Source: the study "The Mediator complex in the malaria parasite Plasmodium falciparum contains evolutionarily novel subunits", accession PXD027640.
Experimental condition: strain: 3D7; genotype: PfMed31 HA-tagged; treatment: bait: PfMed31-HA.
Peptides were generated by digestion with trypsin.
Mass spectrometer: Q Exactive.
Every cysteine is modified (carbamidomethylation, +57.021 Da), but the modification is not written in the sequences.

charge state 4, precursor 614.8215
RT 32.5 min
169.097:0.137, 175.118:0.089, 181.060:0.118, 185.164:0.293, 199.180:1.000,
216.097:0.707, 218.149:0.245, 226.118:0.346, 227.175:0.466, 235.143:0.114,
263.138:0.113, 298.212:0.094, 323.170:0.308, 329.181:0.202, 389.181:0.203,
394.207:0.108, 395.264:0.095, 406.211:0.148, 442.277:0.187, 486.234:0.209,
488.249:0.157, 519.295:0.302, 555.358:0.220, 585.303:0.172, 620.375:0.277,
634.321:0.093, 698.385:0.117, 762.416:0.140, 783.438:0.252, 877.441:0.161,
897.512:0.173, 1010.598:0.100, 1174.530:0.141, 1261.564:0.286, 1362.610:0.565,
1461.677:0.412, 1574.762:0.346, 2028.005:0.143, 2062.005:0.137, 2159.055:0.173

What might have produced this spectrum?
LIAPPQYVIVTSCHDKDLGMAK
Chance of being right: 99%

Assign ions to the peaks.
199.180: a2, 1362.610: y12, 227.175: b2, 1461.677: y13, 1574.762: y14, 226.118: internal-PQ, 323.170: internal-PPQ, 519.295: y5, 1261.564: y11, 620.375: b6, 783.438: b7, 218.149: y2, 486.234: internal-PPQY, 389.181: y4-NH3, 2159.055: y19, 585.303: internal-PPQYV, 877.441: y8, 488.249: internal-PQYV, 406.211: y4, 1174.530: y10, 762.416: y7, 169.097: internal-AP, 2062.005: y18, 698.385: internal-PPQYVI, 235.143: internal-YV-CO, 263.138: internal-YV, 394.207: internal-APPQ, 395.264: b4, 298.212: b3, 634.321: y6

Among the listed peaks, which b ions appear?
b2, b3, b4, b6 and b7.

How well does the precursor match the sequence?
Theoretical m/z = 614.8224, thus error = -1.4 ppm.

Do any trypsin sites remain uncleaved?
Yes, 1; the enzyme did not cut after K16.

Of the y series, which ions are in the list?
y2, y4, y5, y6, y7, y8, y10, y11, y12, y13, y14, y18 and y19.